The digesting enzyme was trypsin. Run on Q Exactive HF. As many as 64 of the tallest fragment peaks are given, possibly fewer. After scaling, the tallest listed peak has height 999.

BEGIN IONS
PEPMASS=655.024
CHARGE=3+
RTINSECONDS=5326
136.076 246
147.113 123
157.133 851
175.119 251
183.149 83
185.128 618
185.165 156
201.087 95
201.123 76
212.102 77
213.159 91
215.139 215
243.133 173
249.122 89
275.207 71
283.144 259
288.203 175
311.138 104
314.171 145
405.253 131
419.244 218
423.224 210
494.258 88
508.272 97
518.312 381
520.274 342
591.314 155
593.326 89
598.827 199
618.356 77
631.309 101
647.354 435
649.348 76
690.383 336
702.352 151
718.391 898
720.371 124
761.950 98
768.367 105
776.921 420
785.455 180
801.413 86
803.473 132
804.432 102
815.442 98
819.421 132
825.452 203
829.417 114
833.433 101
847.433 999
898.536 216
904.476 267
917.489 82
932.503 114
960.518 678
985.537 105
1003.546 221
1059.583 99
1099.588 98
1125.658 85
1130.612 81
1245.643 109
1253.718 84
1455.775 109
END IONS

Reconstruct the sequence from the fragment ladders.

Precursor m/z 655.024, charge 3+, neutral mass 1962.050 Da.

In the y series, reading runs from the C-terminus and begins at water plus a proton (19.018):
y1 175.119: +156.101 = R
y2 288.203: +113.084 = L/I
y3 419.244: +131.041 = M
y4 518.312: +99.068 = V
y5 647.354: +129.042 = E
y6 718.391: +71.037 = A
y7 847.433: +129.042 = E
y8 960.518: +113.085 = L/I
y9 1059.583: +99.065 = V
y10 1130.612: +71.029 = A
y11 1245.643: +115.031 = D
y13 1455.775: +210.132 = a gap consistent with L/I + P
What remains between the final y ion and the whole peptide (MH+)? 507.28 = an unassigned stretch

b ions: N-terminus first, starting mass one proton (1.007):
b2 185.128: +184.121 = a gap consistent with A + L/I
b3 314.171: +129.043 = E
b5 508.272: +194.101 = a gap consistent with P + P
b? 833.433: +325.161 = an unassigned stretch
b? 904.476: +71.043 = A
b? 1003.546: +99.070 = V

Putting the steps together: [184.121 Da]E[194.101 Da][210.132 Da]DAVLEAEVMLR. This is not a full sequence. L stands for leucine or isoleucine, which have the same mass.

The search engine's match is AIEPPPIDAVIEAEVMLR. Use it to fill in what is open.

AI weighs 184.121, for the gap of 184.121.
PP weighs 194.106, for the gap of 194.101.
PI weighs 210.137, for the gap of 210.132.
Its calculated mass is 1962.050 Da, and the precursor gives 1962.050.

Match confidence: very strong, 99%
Fragment assignments: 157.13 = a2+, 175.12 = y1+, 185.13 = b2+, 185.17 = VI-CO internal, 201.09 = EA internal, 213.16 = VI internal, 215.14 = IE-CO internal, 243.13 = IE internal, 288.20 = y2+, 314.17 = b3+, 405.25 = PPPI internal, 419.24 = y3+, 423.22 = PPID internal, 494.26 = PPIDA internal, 508.27 = b5+, 518.31 = y4+, 520.27 = PPPID internal, 591.31 = PPPIDA internal, 593.33 = PPIDAV internal, 647.35 = y5+, 649.35 = p-NH3+++, 718.39 = y6+, 776.92 = y14++, 825.45 = y15++, 829.42 = y7-H2O+, 833.43 = b8+, 847.43 = y7+, 904.48 = b9+, 960.52 = y8+, 985.54 = b10-H2O+, 1003.55 = b10+, 1059.58 = y9+, 1130.61 = y10+, 1245.64 = y11+, 1455.78 = y13+